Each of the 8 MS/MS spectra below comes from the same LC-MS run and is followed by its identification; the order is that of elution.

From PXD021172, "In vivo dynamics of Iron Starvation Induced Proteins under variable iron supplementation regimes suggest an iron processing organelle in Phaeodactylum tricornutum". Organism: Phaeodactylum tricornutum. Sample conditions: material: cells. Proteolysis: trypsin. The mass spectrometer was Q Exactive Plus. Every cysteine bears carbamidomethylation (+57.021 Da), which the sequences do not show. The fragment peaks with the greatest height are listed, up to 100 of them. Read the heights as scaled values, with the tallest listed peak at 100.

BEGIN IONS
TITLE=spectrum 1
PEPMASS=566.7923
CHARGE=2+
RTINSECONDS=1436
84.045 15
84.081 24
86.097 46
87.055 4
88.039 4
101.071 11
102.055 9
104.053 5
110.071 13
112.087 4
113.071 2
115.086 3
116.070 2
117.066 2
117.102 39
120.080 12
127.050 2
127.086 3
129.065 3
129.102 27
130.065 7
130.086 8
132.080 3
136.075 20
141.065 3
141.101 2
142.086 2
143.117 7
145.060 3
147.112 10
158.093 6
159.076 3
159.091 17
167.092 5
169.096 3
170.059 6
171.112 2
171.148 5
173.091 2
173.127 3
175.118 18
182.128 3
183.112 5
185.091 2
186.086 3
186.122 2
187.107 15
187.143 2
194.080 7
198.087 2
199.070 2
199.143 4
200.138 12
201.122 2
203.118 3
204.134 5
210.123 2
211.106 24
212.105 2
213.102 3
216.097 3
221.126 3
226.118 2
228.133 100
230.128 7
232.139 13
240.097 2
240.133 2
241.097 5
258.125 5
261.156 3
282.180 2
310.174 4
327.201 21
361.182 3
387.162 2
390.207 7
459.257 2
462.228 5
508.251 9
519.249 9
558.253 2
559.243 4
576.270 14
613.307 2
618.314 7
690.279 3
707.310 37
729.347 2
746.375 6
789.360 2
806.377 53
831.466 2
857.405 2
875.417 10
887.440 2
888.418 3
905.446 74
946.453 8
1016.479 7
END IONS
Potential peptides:
  VQVVMNTEGR (prob. 0.90)
PTMs: none; Error: -0.5 ppm; Precursor neutral mass: 1131.570 Da
Interpreted peaks: 84.045 [imm(E-H2O)], 87.055 [imm(N)], 101.071 [imm(Q)], 102.055 [imm(E)], 104.053 [imm(M)], 112.087 [imm(R-NH3)], 158.093 [y1-NH3], 171.148 [int VV-CO], 175.118 [y1], 198.087 [int NT-H2O], 199.143 [int VV], 200.138 [a2], 210.123 [b2-H2O], 211.106 [b2-NH3], 216.097 [int NT], 228.133 [b2], 232.139 [y2], 310.174 [b3-NH3], 327.201 [b3], 361.182 [y3], 462.228 [y4], 508.251 [y9-H2O^2], 559.243 [y5-NH3], 576.270 [y5], 690.279 [y6-NH3], 707.310 [y6], 806.377 [y7], 887.440 [y8-H2O], 888.418 [y8-NH3], 905.446 [y8], 1016.479 [y9-NH3]

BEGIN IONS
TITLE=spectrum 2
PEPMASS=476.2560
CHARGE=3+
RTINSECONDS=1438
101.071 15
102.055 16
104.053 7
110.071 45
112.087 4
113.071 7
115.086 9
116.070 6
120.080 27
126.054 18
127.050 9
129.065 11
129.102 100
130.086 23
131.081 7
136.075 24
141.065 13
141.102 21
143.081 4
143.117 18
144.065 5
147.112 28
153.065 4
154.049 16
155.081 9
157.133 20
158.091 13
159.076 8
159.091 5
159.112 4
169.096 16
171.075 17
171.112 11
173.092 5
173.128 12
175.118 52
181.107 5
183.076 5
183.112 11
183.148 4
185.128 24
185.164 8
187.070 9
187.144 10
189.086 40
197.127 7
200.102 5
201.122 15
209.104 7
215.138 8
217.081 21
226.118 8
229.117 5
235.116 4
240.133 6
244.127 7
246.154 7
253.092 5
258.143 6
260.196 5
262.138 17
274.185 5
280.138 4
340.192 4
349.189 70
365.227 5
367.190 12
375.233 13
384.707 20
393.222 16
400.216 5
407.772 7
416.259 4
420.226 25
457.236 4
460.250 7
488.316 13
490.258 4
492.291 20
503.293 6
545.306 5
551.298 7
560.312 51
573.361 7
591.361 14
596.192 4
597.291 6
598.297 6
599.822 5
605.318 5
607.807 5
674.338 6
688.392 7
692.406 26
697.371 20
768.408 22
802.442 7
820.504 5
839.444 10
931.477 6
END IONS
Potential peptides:
  LDPAVEKEEIQR (prob. 0.90)
PTMs: none; Error: -0.1 ppm; Organism: Phaeodactylum tricornutum; Precursor neutral mass: 1425.746 Da
Interpreted peaks: 101.071 [imm(Q)], 102.055 [imm(E)], 112.087 [imm(R-NH3)], 158.091 [y1-NH3], 175.118 [y1], 201.122 [a2], 229.117 [b2], 400.216 [y10^3], 416.259 [y3], 457.236 [y7-H2O^2], 545.306 [y4], 551.298 [y9^2], 599.822 [y10^2], 674.338 [y5], 802.442 [y6], 931.477 [y7]

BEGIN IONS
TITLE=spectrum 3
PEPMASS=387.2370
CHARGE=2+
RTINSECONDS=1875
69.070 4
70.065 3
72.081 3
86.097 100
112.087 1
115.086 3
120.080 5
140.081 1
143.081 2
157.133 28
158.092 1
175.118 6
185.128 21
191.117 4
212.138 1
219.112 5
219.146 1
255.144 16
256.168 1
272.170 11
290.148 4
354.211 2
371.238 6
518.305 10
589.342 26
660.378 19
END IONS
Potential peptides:
  IAAFVPR (prob. 0.99)
PTMs: none; Error: -0.1 ppm; Organism: Phaeodactylum tricornutum; Precursor neutral mass: 772.459 Da
Interpreted peaks: 70.065 [imm(P)], 72.081 [imm(V)], 86.097 [imm(L/I)], 112.087 [imm(R-NH3)], 115.086 [int AA-CO], 120.080 [imm(F)], 143.081 [int AA], 157.133 [a2], 158.092 [y1-NH3], 175.118 [y1], 185.128 [b2], 191.117 [int AF-CO], 219.112 [int AF], 255.144 [y2-NH3], 272.170 [y2], 290.148 [int AAF], 354.211 [y3-NH3], 371.238 [y3], 518.305 [y4], 589.342 [y5], 660.378 [y6]

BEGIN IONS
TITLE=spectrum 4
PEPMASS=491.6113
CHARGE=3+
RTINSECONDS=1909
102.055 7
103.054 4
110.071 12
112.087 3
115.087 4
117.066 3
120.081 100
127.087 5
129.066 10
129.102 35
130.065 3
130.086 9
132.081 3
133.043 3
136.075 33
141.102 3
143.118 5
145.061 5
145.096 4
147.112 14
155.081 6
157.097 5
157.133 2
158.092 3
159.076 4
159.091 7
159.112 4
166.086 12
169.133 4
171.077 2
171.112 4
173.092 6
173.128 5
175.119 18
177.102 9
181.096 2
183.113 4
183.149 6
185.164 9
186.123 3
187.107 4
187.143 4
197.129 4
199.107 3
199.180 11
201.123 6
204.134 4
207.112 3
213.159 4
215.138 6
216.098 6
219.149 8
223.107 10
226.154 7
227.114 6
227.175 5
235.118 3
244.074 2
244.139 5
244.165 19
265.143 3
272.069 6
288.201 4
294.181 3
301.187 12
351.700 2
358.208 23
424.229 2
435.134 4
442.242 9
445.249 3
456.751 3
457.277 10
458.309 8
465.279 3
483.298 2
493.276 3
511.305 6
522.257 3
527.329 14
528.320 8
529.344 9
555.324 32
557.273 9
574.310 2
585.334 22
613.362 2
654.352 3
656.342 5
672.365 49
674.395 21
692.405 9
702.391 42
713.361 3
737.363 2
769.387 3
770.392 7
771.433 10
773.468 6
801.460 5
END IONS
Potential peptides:
  SRPTIFVSGAVGGPK (prob. 0.99)
PTMs: none; Error: -1.8 ppm; Organism: Phaeodactylum tricornutum; Precursor neutral mass: 1471.812 Da
Interpreted peaks: 112.087 [imm(R-NH3)], 117.066 [int SG-CO], 120.081 [imm(F)], 127.087 [int GP-CO], 129.066 [int GA], 129.102 [y1-H2O], 130.086 [y1-NH3], 143.118 [int AV-CO], 145.061 [int SG], 147.112 [y1], 155.081 [int GP], 157.097 [int VG], 159.112 [int VS-CO], 171.112 [int AV], 181.096 [int PT-H2O], 187.107 [int VS], 187.143 [int TI-CO], 197.129 [int TI-H2O], 199.107 [int PT], 215.138 [int TI], 216.098 [int SGA], 226.154 [y2-H2O], 227.114 [b2-NH3], 244.139 [b2], 244.165 [y2], 301.187 [y3], 351.700 [b6^2], 358.208 [y4], 424.229 [b4-H2O], 442.242 [b4], 457.277 [y5], 527.329 [a5], 555.324 [b5], 585.334 [y7], 654.352 [y8-H2O], 672.365 [y8], 674.395 [a6], 702.391 [b6], 771.433 [y9], 773.468 [a7], 801.460 [b7]

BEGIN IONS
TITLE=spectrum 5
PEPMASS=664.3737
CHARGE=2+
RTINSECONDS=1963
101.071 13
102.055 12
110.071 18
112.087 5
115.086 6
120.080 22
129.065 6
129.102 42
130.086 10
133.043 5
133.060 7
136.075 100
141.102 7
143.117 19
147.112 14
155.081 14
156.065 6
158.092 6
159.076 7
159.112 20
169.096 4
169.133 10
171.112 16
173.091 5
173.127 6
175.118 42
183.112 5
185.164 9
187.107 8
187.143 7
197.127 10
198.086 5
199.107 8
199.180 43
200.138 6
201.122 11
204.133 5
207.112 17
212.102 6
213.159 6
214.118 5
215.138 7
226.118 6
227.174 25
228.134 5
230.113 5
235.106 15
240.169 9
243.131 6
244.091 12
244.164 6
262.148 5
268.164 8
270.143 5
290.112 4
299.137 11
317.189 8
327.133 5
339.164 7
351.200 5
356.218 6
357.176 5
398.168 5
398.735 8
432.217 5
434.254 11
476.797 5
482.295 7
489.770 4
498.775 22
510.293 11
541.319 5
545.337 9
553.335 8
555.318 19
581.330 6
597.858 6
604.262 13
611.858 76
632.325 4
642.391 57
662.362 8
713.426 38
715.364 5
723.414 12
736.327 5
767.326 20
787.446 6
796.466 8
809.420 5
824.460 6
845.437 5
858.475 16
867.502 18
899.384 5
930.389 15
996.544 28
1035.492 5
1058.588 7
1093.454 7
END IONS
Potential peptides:
  TPASIAAQTQALR (prob. 0.90)
PTMs: none; Error: +5.5 ppm; Organism: Phaeodactylum tricornutum; Precursor neutral mass: 1326.733 Da
Interpreted peaks: 101.071 [imm(Q)], 112.087 [imm(R-NH3)], 158.092 [y1-NH3], 171.112 [a2], 175.118 [y1], 199.107 [b2], 270.143 [b3], 339.164 [b4-H2O], 357.176 [b4], 787.446 [y7], 858.475 [y8], 1058.588 [y10]
Probably mixed in: YAYYYGDDAAR/2 at m/z 664.28, with 235.106 [b2], 317.189 [y3], 398.168 [b3], 432.217 [y4], 604.262 [y6], 767.326 [y7], 930.389 [y8], 1093.454 [y9]

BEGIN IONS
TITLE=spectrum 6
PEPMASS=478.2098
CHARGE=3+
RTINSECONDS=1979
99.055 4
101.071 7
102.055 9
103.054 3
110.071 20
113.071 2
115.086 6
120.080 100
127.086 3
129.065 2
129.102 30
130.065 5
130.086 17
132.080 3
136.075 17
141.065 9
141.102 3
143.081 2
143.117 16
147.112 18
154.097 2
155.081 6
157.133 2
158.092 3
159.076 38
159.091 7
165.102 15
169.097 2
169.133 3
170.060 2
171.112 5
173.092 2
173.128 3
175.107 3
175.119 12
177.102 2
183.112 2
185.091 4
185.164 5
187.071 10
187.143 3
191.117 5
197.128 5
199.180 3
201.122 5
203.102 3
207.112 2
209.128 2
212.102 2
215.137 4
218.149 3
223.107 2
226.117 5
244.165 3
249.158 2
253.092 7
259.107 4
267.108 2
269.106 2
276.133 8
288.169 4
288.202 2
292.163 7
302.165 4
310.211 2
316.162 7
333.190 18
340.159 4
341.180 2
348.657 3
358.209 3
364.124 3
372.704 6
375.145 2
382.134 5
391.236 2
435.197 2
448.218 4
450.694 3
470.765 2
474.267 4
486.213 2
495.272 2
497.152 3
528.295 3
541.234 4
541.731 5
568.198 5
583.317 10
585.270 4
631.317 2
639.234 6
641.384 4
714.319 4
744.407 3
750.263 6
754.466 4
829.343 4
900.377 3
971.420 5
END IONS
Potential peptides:
  DAFQAADEHDWK (prob. 0.99)
PTMs: none; Error: +1.4 ppm; Organism: Phaeodactylum tricornutum; Precursor neutral mass: 1431.608 Da
Interpreted peaks: 101.071 [imm(Q)], 102.055 [imm(E)], 110.071 [imm(H)], 115.086 [int AA-CO], 120.080 [imm(F)], 129.102 [y1-H2O], 130.086 [y1-NH3], 143.081 [int AA], 147.112 [y1], 159.076 [a2], 159.091 [imm(W)], 187.071 [b2], 253.092 [int HD], 267.108 [int EH], 276.133 [int FQ], 316.162 [y2-NH3], 333.190 [y2], 348.657 [y5-H2O^2], 364.124 [int DEH-H2O], 382.134 [int DEH], 448.218 [y3], 450.694 [y7^2], 486.213 [y8^2], 541.234 [y9-H2O^2], 541.731 [y9-NH3^2], 585.270 [y4], 714.319 [y5], 829.343 [y6], 900.377 [y7], 971.420 [y8]

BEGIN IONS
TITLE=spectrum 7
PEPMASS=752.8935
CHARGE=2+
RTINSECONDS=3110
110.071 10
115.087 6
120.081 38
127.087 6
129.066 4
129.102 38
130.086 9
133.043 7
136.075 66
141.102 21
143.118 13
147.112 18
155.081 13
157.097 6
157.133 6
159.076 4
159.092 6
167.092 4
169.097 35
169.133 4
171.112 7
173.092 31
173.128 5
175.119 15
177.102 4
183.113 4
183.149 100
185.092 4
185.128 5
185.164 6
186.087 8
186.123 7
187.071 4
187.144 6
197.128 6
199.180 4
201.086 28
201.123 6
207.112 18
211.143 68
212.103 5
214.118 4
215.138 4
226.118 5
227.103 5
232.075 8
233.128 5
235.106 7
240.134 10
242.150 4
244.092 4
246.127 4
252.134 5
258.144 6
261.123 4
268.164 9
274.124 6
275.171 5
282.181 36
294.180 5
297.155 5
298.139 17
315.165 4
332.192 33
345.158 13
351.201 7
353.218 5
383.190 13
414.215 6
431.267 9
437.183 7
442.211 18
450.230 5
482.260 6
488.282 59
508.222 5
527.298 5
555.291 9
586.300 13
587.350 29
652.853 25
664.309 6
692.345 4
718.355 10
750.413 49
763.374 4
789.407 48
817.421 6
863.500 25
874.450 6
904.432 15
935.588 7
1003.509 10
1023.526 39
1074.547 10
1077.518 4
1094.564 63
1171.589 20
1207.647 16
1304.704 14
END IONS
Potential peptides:
  AEPLACIYVGVGQK (prob. 0.99)
PTMs: only the fixed ones; Error: -2.1 ppm; Precursor neutral mass: 1503.772 Da
Interpreted peaks: 129.102 [y1-H2O], 130.086 [y1-NH3], 133.043 [imm(C(cam))], 136.075 [imm(Y)], 147.112 [y1], 173.092 [a2], 201.086 [b2], 214.118 [int GVG], 258.144 [y2-NH3], 275.171 [y2], 282.181 [int PLA], 298.139 [b3], 315.165 [y3-NH3], 332.192 [y3], 345.158 [int LAC], 437.183 [int CIY], 442.211 [int PLAC], 482.260 [b5], 488.282 [y5], 508.222 [int ACIY], 555.291 [int PLACI], 587.350 [y6], 652.853 [y12^2], 718.355 [int PLACIY], 750.413 [y7], 863.500 [y8], 1023.526 [y9], 1094.564 [y10], 1207.647 [y11], 1304.704 [y12]

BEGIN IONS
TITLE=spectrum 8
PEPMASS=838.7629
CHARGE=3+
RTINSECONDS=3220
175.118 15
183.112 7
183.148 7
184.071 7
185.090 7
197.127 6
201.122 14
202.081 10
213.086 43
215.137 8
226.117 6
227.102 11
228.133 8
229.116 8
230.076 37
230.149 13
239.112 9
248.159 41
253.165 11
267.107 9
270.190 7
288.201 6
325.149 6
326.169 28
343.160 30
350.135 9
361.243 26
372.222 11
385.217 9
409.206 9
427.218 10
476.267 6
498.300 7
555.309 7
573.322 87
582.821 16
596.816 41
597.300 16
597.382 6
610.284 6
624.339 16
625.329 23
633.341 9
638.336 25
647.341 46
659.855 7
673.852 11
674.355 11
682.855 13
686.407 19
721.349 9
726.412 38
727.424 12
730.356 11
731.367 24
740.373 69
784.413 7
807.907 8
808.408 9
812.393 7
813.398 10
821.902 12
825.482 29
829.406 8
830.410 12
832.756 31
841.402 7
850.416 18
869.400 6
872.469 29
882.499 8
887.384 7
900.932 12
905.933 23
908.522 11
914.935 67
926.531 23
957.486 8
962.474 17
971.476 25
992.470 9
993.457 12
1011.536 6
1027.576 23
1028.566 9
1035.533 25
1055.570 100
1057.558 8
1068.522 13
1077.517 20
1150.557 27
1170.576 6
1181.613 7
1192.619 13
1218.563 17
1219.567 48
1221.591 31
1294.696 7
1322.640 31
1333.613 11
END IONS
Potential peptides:
  LRDIVEVTEHTADYGELPDLTK (prob. 0.99)
PTMs: none; Error: +0.8 ppm; Organism: Phaeodactylum tricornutum; Precursor neutral mass: 2513.267 Da
Interpreted peaks: 183.112 [int VT-H2O], 185.090 [int PD-CO], 197.127 [int LT-H2O], 201.122 [int VT], 213.086 [int PD], 215.137 [int LT], 229.116 [int DI], 230.149 [y2-H2O], 239.112 [int HT], 248.159 [y2], 253.165 [b2-NH3], 267.107 [int EH], 270.190 [b2], 326.169 [int LPD], 350.135 [int ADY], 361.243 [y3], 385.217 [b3], 427.218 [int PDLT], 476.267 [y4], 498.300 [b4], 555.309 [y5-H2O], 573.322 [y5], 596.816 [b10^2], 638.336 [b11-H2O^2], 647.341 [b11^2], 673.852 [b12-H2O^2], 674.355 [b12-H2O^2+i], 682.855 [b12^2], 686.407 [y6], 721.349 [y13-H2O^2], 726.412 [b6], 730.356 [y13^2], 731.367 [b13-H2O^2], 740.373 [b13^2], 813.398 [b14-NH3^2], 821.902 [b14^2], 825.482 [b7], 832.756 [prec-H2O^3], 841.402 [b15-H2O^2], 850.416 [b15^2], 872.469 [y8], 905.933 [b16-H2O^2], 908.522 [b8-H2O], 914.935 [b16^2], 926.531 [b8], 962.474 [b17-H2O^2], 971.476 [b17^2], 1027.576 [a9], 1035.533 [y9], 1055.570 [b9], 1068.522 [b19-H2O^2], 1077.517 [b19^2], 1150.557 [y10], 1192.619 [b10], 1221.591 [y11], 1322.640 [y12]
Probably mixed in: NDLNPEYGETFTFK/2 at m/z 837.89, with 230.076 [b2], 343.160 [b3], 829.406 [y7], 992.470 [y8], 1218.563 [y10]